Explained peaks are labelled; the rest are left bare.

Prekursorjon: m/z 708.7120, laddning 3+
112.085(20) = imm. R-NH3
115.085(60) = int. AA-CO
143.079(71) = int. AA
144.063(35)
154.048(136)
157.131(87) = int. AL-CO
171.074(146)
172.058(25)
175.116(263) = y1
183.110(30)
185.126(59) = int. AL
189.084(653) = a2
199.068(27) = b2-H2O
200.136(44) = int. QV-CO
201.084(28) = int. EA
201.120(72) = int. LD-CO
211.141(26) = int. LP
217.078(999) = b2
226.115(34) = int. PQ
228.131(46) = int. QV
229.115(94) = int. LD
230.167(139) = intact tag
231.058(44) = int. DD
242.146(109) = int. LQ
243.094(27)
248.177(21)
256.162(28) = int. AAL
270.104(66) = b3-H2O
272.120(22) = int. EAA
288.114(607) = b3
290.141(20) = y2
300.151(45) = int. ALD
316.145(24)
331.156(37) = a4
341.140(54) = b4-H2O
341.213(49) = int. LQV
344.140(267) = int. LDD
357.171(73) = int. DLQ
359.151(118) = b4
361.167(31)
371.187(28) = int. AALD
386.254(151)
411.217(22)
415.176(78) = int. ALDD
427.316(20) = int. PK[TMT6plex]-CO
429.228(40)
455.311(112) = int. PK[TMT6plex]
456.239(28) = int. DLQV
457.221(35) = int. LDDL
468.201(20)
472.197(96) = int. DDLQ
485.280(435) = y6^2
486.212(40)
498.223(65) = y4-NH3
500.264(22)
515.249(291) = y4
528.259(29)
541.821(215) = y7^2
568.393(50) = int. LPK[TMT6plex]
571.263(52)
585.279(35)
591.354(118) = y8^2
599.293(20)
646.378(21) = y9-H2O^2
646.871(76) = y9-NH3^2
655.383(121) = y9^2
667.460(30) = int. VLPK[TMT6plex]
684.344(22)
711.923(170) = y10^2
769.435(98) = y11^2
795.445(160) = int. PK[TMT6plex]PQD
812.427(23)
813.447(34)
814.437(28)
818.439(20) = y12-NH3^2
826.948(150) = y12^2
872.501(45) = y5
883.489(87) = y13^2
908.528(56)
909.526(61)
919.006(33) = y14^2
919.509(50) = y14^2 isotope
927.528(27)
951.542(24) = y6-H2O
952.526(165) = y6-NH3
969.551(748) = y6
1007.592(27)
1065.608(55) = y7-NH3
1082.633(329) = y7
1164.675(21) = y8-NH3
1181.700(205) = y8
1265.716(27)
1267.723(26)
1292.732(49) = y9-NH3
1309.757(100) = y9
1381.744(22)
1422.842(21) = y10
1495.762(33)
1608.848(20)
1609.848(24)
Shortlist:
  SEAALDDLQVLPK[TMT6plex]PQDR, 99%
Modifications: a TMT 6/10/11-plex tag on K13
Elemental formula: C89[13C]4H155N24[15N]O31
Calculated monoisotopic mass: 2123.1425 Da
Mass error: -13.3 ppm
Cleavages seen: 14 of 16
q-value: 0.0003
Protein: Capping protein inhibiting regulator of actin like (Cracdl, E9Q3M9)
Protein positions: 828-844
Protein's organism: Mus musculus
Order taken from the database: S1-E2, P14-Q15

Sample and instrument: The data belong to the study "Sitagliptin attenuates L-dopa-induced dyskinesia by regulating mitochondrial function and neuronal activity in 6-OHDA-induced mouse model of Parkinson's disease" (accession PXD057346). The biological material was derived from Mus musculus. Recorded for this sample: run type: fraction series; material: striatum; mixed conditions: vehicle + L-dopa and sitagliptin + L-dopa; fraction: fraction 07. For digestion, trypsin was used. For these measurements the instrument was Orbitrap Exploris 240 and fragmentation was done by HCD.